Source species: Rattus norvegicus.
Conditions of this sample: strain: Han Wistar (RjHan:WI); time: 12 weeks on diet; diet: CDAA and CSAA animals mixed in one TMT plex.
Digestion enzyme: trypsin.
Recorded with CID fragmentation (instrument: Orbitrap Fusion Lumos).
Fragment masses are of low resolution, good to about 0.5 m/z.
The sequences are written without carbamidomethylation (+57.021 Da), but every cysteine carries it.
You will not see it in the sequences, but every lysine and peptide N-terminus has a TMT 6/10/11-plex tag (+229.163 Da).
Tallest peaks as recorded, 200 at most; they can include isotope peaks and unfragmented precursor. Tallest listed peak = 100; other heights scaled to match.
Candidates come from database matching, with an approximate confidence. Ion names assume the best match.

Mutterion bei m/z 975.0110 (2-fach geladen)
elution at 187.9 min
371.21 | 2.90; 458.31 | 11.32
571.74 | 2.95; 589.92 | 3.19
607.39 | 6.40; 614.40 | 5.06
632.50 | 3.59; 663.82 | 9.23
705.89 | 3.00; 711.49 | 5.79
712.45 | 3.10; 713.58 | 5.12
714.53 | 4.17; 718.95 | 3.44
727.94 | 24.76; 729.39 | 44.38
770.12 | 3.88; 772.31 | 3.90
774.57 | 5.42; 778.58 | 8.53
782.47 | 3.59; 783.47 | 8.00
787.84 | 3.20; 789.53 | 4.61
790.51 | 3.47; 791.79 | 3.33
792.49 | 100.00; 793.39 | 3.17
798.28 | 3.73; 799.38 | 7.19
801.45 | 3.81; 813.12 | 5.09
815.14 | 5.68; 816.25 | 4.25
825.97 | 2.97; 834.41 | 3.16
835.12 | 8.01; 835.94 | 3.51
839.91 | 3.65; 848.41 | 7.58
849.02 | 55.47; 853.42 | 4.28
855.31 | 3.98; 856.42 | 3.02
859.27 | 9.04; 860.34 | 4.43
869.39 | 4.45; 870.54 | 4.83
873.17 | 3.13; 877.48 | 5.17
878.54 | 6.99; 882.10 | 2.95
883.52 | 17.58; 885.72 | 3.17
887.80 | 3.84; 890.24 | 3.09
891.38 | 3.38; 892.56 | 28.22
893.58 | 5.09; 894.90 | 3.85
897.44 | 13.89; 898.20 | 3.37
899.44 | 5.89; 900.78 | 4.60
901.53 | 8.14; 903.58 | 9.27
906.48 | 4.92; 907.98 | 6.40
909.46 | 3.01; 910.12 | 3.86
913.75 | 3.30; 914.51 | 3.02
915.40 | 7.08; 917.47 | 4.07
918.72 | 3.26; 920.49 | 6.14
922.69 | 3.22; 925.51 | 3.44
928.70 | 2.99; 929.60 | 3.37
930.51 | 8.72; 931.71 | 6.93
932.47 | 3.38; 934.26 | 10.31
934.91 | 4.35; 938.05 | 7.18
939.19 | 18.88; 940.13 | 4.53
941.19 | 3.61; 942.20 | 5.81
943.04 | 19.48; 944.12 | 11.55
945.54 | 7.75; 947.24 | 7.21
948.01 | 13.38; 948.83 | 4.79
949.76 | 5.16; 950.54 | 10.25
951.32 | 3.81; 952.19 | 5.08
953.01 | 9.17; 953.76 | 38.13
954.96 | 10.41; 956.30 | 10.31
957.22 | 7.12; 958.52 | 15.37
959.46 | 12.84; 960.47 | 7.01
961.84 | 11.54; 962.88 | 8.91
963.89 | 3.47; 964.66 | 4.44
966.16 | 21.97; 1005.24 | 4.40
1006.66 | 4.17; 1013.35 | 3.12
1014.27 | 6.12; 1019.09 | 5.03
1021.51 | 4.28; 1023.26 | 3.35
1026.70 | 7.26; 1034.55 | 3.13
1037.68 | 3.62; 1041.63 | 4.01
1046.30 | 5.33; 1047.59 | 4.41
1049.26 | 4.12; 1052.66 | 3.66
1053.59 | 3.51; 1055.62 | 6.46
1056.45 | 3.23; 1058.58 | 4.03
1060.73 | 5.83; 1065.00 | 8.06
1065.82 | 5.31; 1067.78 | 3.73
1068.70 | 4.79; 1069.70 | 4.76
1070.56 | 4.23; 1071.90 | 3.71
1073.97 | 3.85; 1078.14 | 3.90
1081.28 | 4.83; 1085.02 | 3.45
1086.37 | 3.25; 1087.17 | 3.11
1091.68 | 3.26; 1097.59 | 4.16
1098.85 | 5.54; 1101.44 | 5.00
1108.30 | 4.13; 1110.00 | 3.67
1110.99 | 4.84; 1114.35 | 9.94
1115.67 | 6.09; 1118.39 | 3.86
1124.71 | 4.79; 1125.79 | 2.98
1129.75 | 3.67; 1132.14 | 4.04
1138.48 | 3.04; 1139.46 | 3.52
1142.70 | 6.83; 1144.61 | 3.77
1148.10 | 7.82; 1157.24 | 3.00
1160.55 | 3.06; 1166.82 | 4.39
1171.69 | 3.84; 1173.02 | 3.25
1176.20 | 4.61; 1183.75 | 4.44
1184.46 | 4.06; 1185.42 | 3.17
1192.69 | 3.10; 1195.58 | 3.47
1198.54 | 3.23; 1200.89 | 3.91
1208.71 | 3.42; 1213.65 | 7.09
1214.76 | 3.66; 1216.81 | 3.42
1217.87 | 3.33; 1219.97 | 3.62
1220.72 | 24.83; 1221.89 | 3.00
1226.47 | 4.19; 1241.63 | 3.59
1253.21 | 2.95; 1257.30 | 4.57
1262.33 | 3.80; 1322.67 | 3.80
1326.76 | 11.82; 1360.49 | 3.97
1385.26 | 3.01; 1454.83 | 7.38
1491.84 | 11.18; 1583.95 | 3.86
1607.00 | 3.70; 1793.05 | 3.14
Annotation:
y12 1220.72
y14 1491.84
b2 458.31
b3 614.40
b4 729.39
b6 897.44
b8 1041.63
b9 1142.70
b10 1213.65
b11 1326.76
b11²⁺ 663.82
b12 1454.83
b12²⁺ 727.94
b13 1583.95
b13²⁺ 792.49
b14²⁺ 849.02
b15²⁺ 892.56
y10-H2O 1034.55
b4-H2O 711.49
precursor-H2O²⁺ 966.16
b10 M+1 1214.76
y12 M+1 1221.89
Leading candidate: LDRDPASGTALQEISF, near certain, 99%
Mods: only the fixed ones
Molecular formula: C82[13C]4H138N21[15N]O29
Calculated mass: 1948.0105 Da
Error: -1.5 ppm
Cleavages seen: 12 of 15
Measured neutral mass: 1948.007 Da
Cleavage: one end was not made by the enzyme